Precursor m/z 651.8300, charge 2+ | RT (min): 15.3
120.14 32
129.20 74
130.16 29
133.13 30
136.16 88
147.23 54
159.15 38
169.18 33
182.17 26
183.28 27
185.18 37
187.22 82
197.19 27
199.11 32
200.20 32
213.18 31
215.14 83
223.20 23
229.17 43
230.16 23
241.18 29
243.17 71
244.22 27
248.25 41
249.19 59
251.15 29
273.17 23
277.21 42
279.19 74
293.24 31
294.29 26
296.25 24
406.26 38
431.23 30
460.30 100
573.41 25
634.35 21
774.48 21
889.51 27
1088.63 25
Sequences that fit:
1. GTNASAVEIPDTK (99%)
Chemical formula: C54H91N15O22
Matched intensity: 24%
Bond coverage: 7 of 12
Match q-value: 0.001
Protein match: F-box-like/WD repeat-containing protein TBL1XR1 (LOC410184, A0A7M7R7H2)
Protein positions: 147-159
Species: Apis mellifera
Observed mass: 1301.645 Da
Peaks accounted for: 129.20 (y1-H2O), 147.23 (y1), 159.15 (b2), 248.25 (y2), 273.17 (b3), 431.23 (b5), 460.30 (y4), 573.41 (y5)

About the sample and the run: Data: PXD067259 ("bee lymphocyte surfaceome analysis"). Sample origin: Apis mellifera. Conditions of this sample: material: hemocytes; extract: cell-surface tryptic shaving peptides. Proteins were cut into peptides with trypsin. The fragmentation method was HCD, and the measurements were made on Orbitrap Exploris 240. Low-resolution MS/MS; allow 0.5 m/z on fragment masses.